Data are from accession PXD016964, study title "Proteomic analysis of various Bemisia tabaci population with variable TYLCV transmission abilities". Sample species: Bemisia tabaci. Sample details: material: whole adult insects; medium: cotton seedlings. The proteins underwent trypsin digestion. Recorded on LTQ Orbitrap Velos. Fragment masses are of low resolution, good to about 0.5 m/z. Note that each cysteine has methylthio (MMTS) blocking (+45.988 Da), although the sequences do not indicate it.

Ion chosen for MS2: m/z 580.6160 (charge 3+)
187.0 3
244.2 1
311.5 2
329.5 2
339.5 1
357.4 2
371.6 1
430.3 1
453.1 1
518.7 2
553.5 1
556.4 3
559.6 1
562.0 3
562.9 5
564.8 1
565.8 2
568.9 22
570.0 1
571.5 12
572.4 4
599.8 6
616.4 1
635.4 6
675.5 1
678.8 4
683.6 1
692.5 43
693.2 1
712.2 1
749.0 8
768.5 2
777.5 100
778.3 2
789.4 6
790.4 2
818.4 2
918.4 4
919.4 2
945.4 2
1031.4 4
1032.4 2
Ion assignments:
mz,ion
187.0,b2
518.7,y15^3+
571.5,y10^2+
599.8,y11^2+
635.4,y12^2+
692.5,y13^2+
749.0,y14^2+
768.5,y15-H2O^2+
777.5,y15^2+
Proposed sequence: GEGINAGHGESDWIVAK
P(correct): 0.99
Next best: nothing close
Formula: C75H114N22O26
Share of listed intensity explained: 67%
Cleavages seen: 6 of 16
Taxon: Bemisia tabaci
Neutral mass: 1738.826 Da
Order not shown by the fragments: G1-E2, H8-K17